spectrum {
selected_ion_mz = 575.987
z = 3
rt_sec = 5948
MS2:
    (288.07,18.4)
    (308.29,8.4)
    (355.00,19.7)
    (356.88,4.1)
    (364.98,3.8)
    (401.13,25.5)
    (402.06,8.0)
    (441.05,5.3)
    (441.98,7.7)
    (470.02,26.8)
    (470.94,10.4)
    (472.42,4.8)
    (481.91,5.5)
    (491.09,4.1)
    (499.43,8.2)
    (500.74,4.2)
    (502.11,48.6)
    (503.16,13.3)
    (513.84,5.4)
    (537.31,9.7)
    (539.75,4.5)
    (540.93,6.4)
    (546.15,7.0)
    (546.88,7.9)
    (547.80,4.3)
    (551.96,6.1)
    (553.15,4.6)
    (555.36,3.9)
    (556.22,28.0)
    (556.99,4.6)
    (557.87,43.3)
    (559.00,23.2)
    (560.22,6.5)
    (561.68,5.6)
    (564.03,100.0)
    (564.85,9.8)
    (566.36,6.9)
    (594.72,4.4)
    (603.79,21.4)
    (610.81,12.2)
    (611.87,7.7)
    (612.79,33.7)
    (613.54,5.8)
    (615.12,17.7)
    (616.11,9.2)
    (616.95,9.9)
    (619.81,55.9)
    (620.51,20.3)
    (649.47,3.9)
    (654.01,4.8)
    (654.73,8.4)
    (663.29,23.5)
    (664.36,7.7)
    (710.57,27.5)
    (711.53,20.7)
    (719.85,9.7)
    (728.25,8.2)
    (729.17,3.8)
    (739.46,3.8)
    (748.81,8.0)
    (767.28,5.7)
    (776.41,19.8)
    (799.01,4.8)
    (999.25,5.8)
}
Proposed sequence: ETSGLFEYALLTILR (confident, 99%)
Mods: none | Chemical formula: C80H128N18O24 | Calculated mass: 1724.9349 Da | Backbone bonds with an ion: 10 of 14 | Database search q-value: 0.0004 | Observed mass: 1724.939 Da | Order not fixed by the main ion series: T2-L5, Y8-A9
Assignments: y10++ = 619.81, y4+ = 502.11, b11++ = 612.79, b10++ = 556.22, b5-H2O+ = 470.02, y3+ = 401.13, b12++ = 663.29, b11-H2O++ = 603.79, b14++ = 776.41, y2+ = 288.07, y5+ = 615.12, y4+ isotope = 503.16, y10-H2O++ = 610.81, b5-H2O+ isotope = 470.94, y9-H2O++ = 537.31, b13++ = 719.85, y5+ isotope = 616.11, y5++ = 308.29, b9++ = 499.43, y6+ = 728.25, y3+ isotope = 402.06, y9++ = 546.15, y8++ = 481.91, y14++ = 799.01, y6+ isotope = 729.17

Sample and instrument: The protease here was trypsin. Precursors were fragmented using CID. Expect fragment mass errors of up to 0.5 m/z.